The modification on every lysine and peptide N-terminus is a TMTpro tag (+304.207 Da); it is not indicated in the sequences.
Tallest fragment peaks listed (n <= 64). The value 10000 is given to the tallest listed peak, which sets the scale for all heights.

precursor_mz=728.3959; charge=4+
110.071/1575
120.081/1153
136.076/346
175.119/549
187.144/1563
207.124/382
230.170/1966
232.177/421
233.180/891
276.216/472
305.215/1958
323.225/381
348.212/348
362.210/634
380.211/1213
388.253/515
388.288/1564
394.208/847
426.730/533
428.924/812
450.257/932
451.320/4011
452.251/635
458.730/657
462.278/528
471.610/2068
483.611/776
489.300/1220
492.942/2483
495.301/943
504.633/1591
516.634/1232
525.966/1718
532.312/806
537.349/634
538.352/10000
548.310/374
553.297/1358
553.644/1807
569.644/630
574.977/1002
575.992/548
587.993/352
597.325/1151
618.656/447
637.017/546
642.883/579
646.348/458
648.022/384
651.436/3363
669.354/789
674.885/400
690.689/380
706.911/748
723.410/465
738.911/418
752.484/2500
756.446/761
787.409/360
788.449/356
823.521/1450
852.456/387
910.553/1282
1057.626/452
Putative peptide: M(ox)TPHEKQVM(ox)MFSATLSK
Confidence in the match: 0.60
Other possibilities: M(ox)TPHEKQVMM(ox)FSATLSK, probability 0.40
From protein: Spliceosome RNA helicase DDX39B (DDX39B, Q13838) | Residues: 217-233 | Organism: Homo sapiens | Neutral mass: 2909.554 Da
Interpreted peaks for the leading candidate: 110.071: H immonium; 120.081: F immonium; 305.215: cleaved tag; 394.208: b4(2+); 450.257: b6(3+); 451.320: y1; 452.251: b1; 458.730: b5(2+); 489.300: b2-CH4SO; 492.942: b7(3+); 525.966: b8(3+); 538.352: y2; 553.297: b2; 574.977: b9(3+); 618.656: b10(3+); 651.436: y3; 674.885: b6(2+); 723.410: b4-CH4SO; 738.911: b7(2+); 752.484: y4; 787.409: b4; 788.449: b8(2+); 823.521: y5; 852.456: b5-CH4SO; 910.553: y6; 1057.626: y7

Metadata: The sample was taken from Homo sapiens. Conditions of this sample: strain: LNCaP; material: nuclear lysate. Digestion protease: trypsin. Instrument = Orbitrap Exploris 480; fragmentation = HCD.